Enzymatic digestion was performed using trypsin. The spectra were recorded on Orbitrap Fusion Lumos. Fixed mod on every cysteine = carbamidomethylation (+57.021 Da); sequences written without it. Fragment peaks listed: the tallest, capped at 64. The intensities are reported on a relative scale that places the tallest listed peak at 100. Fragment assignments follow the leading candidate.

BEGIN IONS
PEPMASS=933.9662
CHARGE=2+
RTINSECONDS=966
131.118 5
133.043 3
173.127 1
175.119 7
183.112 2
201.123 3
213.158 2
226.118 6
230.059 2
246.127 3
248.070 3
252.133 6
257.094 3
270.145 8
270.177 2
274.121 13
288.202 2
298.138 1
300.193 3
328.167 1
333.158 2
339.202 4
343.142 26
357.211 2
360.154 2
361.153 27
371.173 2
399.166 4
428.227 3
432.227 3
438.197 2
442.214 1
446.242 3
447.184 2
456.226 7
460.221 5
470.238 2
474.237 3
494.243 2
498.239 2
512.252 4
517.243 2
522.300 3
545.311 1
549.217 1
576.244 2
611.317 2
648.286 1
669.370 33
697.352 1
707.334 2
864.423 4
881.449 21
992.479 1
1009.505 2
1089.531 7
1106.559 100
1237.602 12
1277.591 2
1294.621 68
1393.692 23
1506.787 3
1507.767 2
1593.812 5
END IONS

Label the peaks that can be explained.
175.119 -> y1+ +R, 288.202 -> y2+ +L, 522.300 -> y4+ +SF, 669.370 -> y5+ +F, 881.449 -> y7+ +PD, 1009.505 -> y8+ +Q, 1106.559 -> y9+ +P, 1237.602 -> y10+ +M, 1294.621 -> y11+ +G, 1393.692 -> y12+ +V, 697.352 -> y12++, 1593.812 -> y14+ +SL, 274.121 -> b2+ +IC, 361.153 -> b3+ +S, 474.237 -> b4+ +L, 864.423 -> y7-NH3+, 992.479 -> y8-NH3+, 1089.531 -> y9-NH3+, 1277.591 -> y11-NH3+, 343.142 -> b3-H2O+, 456.226 -> b4-H2O+, 246.127 -> a2+, 333.158 -> a3+, 446.242 -> a4+, 173.127 -> int(SL-CO), 183.112 -> int(SL-H2O), 201.123 -> int(SL), 213.158 -> int(LV), 226.118 -> int(PQ), 230.059 -> int(CS-H2O), 248.070 -> int(CS), 300.193 -> int(SLV), 357.211 -> int(SLVG), 360.154 -> int(PDF), 438.197 -> int(PQPD), 447.184 -> int(PDFS), 460.221 -> int(CSLV), 707.334 -> int(PDFSFL), 133.043 -> immonium C(cam)

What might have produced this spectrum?
ICSLVGMPQPDFSFLR (99%)

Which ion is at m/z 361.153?
The peak at m/z 361.153 comes from b3+, that is, the first 3 residues (ICS), charge 1+.

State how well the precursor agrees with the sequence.
The m/z should be 933.9657 in theory, so the error is +0.6 ppm.

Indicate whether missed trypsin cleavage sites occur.
None were missed.

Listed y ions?
y1, y2, y4, y5, y7, y8, y9, y10, y11, y12 and y14.